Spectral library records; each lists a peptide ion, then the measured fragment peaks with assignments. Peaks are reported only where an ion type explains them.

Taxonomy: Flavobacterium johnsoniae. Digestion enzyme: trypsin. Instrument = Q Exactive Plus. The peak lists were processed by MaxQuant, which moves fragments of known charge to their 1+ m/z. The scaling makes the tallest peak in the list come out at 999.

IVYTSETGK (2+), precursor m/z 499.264
72.081 191 imm(V)
84.045 15 imm(E-H2O)
84.081 58 imm(K-NH3)
86.097 955 imm(L/I)
129.102 58 y1-H2O
130.086 11 y1-NH3
136.076 160 imm(Y)
147.112 50 y1
185.165 963 a2
204.133 54 y2
213.159 287 b2
217.082 17 internal-SE
237.123 40 internal-YT-CO
265.118 28 internal-YT
287.168 13 y3-H2O
300.119 23 internal-TSE-H2O
305.181 221 y3
318.129 21 internal-TSE
416.213 15 y4-H2O
434.222 47 y4
481.193 14 internal-YTSE
521.257 165 y5
622.303 232 y6
767.357 114 y7-H2O
785.366 999 y7
866.419 13 y8-H2O
884.434 134 y8
Estimated confidence: very high, 98%

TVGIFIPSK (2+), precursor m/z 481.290
70.066 26 imm(P)
72.082 135 imm(V)
74.061 31 a1
84.081 32 imm(K-NH3)
86.097 570 imm(L/I)
120.081 184 imm(F)
129.102 115 y1-H2O
147.113 100 y1
173.128 999 a2
201.124 92 b2
258.145 64 b3
313.184 27 y3-H2O
318.183 214 internal-GIF
331.197 458 y3
761.452 299 y7
Estimated confidence: high, 95%